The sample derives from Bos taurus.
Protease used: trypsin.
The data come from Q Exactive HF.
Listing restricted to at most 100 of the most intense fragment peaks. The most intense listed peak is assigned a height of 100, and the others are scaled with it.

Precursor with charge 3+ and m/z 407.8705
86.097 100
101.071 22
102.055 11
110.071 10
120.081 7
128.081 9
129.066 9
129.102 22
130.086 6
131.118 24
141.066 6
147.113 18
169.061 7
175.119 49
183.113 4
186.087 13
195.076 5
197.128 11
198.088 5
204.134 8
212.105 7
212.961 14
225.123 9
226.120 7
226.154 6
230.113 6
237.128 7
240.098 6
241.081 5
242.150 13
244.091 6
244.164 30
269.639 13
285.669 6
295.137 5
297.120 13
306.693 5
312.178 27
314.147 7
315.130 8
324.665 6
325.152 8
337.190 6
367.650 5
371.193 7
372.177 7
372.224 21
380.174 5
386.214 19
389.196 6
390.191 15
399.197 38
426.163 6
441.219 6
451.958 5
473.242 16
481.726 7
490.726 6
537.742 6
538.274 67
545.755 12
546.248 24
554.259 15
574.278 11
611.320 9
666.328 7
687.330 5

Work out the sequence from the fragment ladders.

The precursor sits at m/z 407.8705 with charge 3+, so the neutral mass is 1220.590 Da.

y series | from C-terminus | start H2O + H+ (19.018):
y1 175.119: +156.101 = R
y2 312.178: +137.059 = H
y3 441.219: +129.041 = E
y4 538.274: +97.055 = P
y5 666.328: +128.054 = Q
Subtract the last y ion from the whole peptide (MH+): 555.27 = a gap of unknown composition

The b-ion series, read from the N-terminus, with a start of 1.007 (one proton):
b2 242.150: +241.143 = possibly L/I + Q (order not shown)
b3 371.193: +129.043 = E

Given the precursor mass, the b ion at 371.193 and the y ion at 666.328 break bonds that are 185.08 apart: possibly A + N, or G + Q (order not shown)

Combined: <241.143>E<185.08>QPEHR. These steps give only the mass of each gap.

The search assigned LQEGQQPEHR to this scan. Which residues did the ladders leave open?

- LQ: calculated 241.143, observed 241.143
- GQ: calculated 185.080, observed 185.08
Calculated mass 1220.590 Da; observed 1220.590 Da.

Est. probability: 99%
Marked peaks: imm. L/I = 86.097; imm. Q = 101.071; imm. E = 102.055; imm. H = 110.071; y1 = 175.119; internal GQ = 186.087; b2-NH3 = 225.123; internal QP = 226.120; b2 = 242.150; y4(2+) = 269.639; internal QEG-H2O = 297.120; y2 = 312.178; internal GQQ = 314.147; internal QEG = 315.130; y5-H2O(2+) = 324.665; y5-NH3(2+) = 325.152; b3 = 371.193; y3 = 441.219; y8-H2O(2+) = 481.726; y8(2+) = 490.726; y4 = 538.274; y9-H2O(2+) = 545.755; y9-NH3(2+) = 546.248; y5 = 666.328